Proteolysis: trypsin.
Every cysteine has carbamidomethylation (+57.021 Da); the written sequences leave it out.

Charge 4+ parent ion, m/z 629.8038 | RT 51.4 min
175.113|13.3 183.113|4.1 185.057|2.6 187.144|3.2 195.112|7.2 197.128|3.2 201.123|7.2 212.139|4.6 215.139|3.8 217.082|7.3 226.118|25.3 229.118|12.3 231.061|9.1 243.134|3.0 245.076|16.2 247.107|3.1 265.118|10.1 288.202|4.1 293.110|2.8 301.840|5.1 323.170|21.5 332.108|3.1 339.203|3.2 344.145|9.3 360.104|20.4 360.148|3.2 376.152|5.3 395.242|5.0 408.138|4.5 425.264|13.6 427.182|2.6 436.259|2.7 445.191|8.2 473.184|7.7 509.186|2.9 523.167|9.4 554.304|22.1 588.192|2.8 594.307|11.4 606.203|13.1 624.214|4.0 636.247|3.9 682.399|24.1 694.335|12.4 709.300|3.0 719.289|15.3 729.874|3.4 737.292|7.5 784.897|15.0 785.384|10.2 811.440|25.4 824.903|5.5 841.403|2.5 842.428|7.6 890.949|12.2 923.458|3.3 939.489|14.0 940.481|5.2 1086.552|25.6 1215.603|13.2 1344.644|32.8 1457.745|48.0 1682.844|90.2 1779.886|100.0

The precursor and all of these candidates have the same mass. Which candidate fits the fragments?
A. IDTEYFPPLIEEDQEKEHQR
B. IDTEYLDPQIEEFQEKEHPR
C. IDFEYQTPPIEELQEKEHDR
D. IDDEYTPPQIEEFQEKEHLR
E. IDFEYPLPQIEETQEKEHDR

Answer: D, IDDEYTPPQIEEFQEKEHLR. b and y ions that find a matching peak: 1 for A, 3 for B, 1 for C, 17 for D and 1 for E.

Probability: 99%
Annotated peaks:
y2+: 288.20
y3+: 425.26
y4+: 554.30
y5+: 682.40
y6+: 811.44
y7+: 939.49
y8+: 1086.55
y9+: 1215.60
y10+: 1344.64
y11+: 1457.75
y13+: 1682.84
y14+: 1779.89
b2+: 229.12
b3+: 344.15
b4+: 473.18
b5+: 636.25
b6+: 737.29
y12-NH3++: 784.90
b6-H2O+: 719.29
a2+: 201.12
a4+: 445.19
a6+: 709.30
int(PP): 195.11
int(IE-CO): 215.14
int(DE-CO): 217.08
int(PQ): 226.12
int(DD): 231.06
int(IE): 243.13
int(DE): 245.08
int(YT-H2O): 247.11
int(YT): 265.12
int(EY): 293.11
int(PPQ): 323.17
int(PQI): 339.20
int(DDE): 360.10
int(DEY): 408.14
int(DEYT): 509.19
int(DDEY): 523.17
int(PPQIEE): 694.34